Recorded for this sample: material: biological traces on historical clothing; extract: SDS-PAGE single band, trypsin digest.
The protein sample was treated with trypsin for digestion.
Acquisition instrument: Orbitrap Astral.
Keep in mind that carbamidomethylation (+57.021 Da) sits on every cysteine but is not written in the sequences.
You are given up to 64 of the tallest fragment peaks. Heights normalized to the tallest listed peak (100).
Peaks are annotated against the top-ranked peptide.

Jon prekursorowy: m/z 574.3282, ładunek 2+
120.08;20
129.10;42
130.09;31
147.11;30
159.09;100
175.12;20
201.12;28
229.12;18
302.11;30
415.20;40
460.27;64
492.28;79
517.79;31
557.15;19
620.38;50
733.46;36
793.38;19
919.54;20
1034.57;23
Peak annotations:
| m/z | ion |
|---|---|
| 147.11 | y1 |
| 492.28 | y4 |
| 620.38 | y5 |
| 733.46 | y6 |
| 919.54 | y7 |
| 460.27 | y7^2 |
| 1034.57 | y8 |
| 517.79 | y8^2 |
| 229.12 | b2 |
| 415.20 | b3 |
| 129.10 | y1-18 |
| 130.09 | y1-17 |
| 201.12 | a2 |
| 302.11 | int DW |
| 120.08 | immonium F |
| 159.09 | immonium W |
Rank 1: IDWIKPFTK
Match probability: 50%
Close rivals: LDWIKPFTK (50%)
Mass alone cannot separate the I and L versions.
Precursor neutral mass: 1146.642 Da